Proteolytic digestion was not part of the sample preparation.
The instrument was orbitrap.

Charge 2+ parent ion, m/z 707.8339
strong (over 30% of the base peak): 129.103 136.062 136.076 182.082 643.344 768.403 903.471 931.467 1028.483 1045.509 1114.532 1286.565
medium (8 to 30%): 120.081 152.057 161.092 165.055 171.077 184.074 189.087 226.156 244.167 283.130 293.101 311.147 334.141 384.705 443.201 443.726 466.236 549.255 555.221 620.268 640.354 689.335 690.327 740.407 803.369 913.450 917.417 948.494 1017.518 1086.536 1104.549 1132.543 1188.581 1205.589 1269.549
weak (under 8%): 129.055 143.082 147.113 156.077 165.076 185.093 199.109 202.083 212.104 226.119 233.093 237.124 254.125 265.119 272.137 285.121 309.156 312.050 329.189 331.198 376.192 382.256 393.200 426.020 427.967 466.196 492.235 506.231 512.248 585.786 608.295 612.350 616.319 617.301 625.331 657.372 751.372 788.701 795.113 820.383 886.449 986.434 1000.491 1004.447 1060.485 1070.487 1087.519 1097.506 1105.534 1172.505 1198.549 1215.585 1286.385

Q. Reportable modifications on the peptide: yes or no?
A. Modifications to report: none.

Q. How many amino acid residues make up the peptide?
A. Number of residues: 11.

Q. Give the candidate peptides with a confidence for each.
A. {"KPREEQYNSTY": 0.99}

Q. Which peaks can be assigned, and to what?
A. 182.08 [y1 +Y], 283.13 [y2 +T], 1286.57 [y10], 226.16 [b2 +KP], 382.26 [b3 +R], 768.40 [b6 +EEQ], 384.71 [b6^2+], 931.47 [b7 +Y], 466.24 [b7^2+], 1045.51 [b8 +N], 1132.54 [b9 +S], 617.30 [b10^2+ +T], 265.12 [y2-H2O], 466.20 [y4-H2O], 1269.55 [y10-NH3], 751.37 [b6-NH3], 376.19 [b6-NH3^2+], 913.45 [b7-H2O], 1028.48 [b8-NH3], 1114.53 [b9-H2O], 1215.59 [b10-H2O], 608.30 [b10-H2O^2+], 740.41 [a6], 903.47 [a7], 1017.52 [a8], 1104.55 [a9], 161.09 [internal-ST-CO], 171.08 [internal-ST-H2O], 184.07 [internal-NS-H2O], 189.09 [internal-ST], 202.08 [internal-NS], 512.25 [internal-PREE], 803.37 [internal-PREEQY], 136.08 [imm(Y)]